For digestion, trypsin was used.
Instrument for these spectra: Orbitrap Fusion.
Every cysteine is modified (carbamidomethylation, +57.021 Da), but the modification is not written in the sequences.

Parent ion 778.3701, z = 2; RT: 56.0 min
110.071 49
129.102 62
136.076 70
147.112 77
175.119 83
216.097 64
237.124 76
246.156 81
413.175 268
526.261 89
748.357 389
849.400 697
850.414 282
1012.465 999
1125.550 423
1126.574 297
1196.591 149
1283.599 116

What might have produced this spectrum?
1. GGTGSALYTGAASSEAR (99%)

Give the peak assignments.
1012.465 is y10; 849.400 is y9; 1125.550 is y11; 748.357 is y8; 413.175 is b6-H2O; 1196.591 is y12; 526.261 is b7-H2O; 175.119 is y1; 246.156 is y2; 136.076 is imm(Y); 216.097 is b3

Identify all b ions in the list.
b3.